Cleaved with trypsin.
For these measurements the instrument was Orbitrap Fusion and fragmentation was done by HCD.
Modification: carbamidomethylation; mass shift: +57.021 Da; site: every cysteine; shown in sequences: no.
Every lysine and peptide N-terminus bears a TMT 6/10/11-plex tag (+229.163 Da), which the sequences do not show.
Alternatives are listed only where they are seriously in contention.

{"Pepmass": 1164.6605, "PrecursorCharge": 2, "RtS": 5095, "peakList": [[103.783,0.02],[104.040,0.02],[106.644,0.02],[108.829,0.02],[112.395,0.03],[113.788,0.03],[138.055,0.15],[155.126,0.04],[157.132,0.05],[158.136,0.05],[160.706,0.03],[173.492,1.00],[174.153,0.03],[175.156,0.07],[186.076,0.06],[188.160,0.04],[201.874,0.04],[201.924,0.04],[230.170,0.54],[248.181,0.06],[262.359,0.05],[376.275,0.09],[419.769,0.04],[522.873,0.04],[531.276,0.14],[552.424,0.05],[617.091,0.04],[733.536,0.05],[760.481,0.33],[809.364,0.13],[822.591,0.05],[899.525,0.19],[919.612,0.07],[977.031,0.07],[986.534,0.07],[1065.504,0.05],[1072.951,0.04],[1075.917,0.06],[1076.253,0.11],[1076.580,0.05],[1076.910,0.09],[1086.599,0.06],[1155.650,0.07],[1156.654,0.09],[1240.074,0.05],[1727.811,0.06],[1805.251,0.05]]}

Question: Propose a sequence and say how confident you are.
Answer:
- WDYDKNEWKK (prob. 0.99)

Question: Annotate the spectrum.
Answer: whole tag (230.170), y6^2 (760.481), y8^2 (899.525), b2 (531.276), b4 (809.364), y1 (376.275), b9^2 (977.031), precursor-H2O^2 (1155.650), y3 (919.612), y2 (733.536)

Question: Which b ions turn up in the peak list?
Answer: b2, b4 and b9.

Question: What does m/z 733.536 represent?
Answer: m/z 733.536 corresponds to y2, i.e. the last 2 residues (KK), charge 1+.

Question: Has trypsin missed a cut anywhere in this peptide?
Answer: 2 skipped, after K5 and K9.

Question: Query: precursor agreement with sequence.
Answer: Calculation gives m/z 1164.6615, hence an error of -0.9 ppm.